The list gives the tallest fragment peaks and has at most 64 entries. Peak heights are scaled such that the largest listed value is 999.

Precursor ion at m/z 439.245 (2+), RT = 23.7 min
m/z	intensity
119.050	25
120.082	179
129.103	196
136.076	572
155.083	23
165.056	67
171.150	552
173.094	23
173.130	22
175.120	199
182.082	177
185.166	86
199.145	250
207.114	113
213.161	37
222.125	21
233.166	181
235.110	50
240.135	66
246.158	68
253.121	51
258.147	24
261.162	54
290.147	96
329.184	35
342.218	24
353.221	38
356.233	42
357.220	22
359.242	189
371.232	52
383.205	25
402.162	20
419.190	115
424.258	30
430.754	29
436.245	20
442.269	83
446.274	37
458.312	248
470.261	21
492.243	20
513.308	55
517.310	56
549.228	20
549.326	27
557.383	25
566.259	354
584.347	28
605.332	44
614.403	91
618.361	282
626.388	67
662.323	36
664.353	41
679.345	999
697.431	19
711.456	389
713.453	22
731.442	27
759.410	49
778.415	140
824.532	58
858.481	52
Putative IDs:
#1 VVLFEDR - secure
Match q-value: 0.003
Peptide ends: one end was not made by the enzyme
Residues the ladder does not order: none
Assigned peaks: F immonium (120.082); a2+ (171.150); y1+ (175.120); internal VL-CO (185.166); b2+ (199.145); internal VL (213.161); internal LF-CO (233.166); internal LF (261.162); y2+ (290.147); y3-NH3+ (402.162); y3+ (419.190); y4-NH3+ (549.228); y4+ (566.259); y5-NH3+ (662.323); y5+ (679.345); y6+ (778.415)

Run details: Sample source (organism): Desulfofundulus sp. TPOSR. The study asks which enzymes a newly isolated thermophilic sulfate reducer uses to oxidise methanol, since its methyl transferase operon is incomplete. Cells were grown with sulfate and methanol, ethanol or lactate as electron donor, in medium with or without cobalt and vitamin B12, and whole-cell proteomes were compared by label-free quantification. Recorded for this sample: strain: TPOSR (DSM 110707); genome: GCF_011393055.1; material: cells; treatment: methanol (20 mM) as electron donor; time: mid-exponential phase. The protein sample was treated with trypsin for digestion. Instrument = Orbitrap Exploris 480; fragmentation = HCD.